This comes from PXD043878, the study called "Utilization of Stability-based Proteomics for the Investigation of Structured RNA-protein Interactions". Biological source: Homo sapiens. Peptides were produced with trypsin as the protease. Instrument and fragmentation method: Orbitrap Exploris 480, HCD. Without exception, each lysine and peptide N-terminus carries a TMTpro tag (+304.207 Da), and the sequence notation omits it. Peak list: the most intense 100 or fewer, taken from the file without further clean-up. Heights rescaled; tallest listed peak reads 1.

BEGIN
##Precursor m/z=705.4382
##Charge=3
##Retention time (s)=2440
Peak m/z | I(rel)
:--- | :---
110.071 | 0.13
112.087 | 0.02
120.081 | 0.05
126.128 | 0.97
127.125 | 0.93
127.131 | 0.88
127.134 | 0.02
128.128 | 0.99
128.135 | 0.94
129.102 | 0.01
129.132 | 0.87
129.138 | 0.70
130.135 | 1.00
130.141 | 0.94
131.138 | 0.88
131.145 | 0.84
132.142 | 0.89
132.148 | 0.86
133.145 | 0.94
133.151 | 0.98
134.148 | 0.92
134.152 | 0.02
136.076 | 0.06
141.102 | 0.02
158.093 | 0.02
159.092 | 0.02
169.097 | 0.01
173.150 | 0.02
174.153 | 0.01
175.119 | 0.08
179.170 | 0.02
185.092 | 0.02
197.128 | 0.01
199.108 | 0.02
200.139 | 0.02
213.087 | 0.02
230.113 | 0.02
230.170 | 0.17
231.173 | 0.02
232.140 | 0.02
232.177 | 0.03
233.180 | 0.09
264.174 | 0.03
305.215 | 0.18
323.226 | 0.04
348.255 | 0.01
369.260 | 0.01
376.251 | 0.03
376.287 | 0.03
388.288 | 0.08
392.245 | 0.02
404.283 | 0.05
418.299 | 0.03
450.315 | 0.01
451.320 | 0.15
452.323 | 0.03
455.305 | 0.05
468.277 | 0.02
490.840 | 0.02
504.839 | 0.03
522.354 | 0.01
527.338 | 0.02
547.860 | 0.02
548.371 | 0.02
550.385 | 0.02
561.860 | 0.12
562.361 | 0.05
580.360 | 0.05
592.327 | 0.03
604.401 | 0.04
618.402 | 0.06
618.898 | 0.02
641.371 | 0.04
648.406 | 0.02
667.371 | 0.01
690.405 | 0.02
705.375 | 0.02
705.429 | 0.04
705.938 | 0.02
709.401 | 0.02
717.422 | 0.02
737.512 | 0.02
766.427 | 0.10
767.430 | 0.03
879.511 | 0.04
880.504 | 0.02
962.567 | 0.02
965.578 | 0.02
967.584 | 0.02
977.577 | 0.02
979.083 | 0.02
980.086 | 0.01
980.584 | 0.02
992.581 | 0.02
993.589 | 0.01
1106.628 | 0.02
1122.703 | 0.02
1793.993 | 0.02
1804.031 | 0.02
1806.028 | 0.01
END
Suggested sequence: KATVNLLGEEK, probability 99%
Modifications: only the fixed ones
Theoretical neutral mass: 2113.2928 Da
Cleavages seen: 9 of 10
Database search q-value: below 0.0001
Taxon: Homo sapiens
Stretches of unproven order: A2-T3
Assigned peaks: 451.320 = y1, 580.360 = y2, 709.401 = y3, 766.427 = y4, 879.511 = y5, 992.581 = y6, 1106.628 = y7, 737.512 = b1, 369.260 = b1 2+, 455.305 = b3 2+, 504.839 = b4 2+, 1122.703 = b5, 561.860 = b5 2+, 618.402 = b6 2+, 305.215 = intact tag, 126.128 = reporter, 127.125 = reporter, 127.131 = reporter, 127.134 = reporter, 128.128 = reporter, 128.135 = reporter, 129.132 = reporter, 129.138 = reporter, 130.135 = reporter, 130.141 = reporter, 131.138 = reporter, 131.145 = reporter, 132.142 = reporter, 132.148 = reporter, 133.145 = reporter, 133.151 = reporter, 134.148 = reporter, 134.152 = reporter, 452.323 = y1 13C, 562.361 = b5 2+ 13C, 767.430 = y4 13C, 993.589 = y6 13C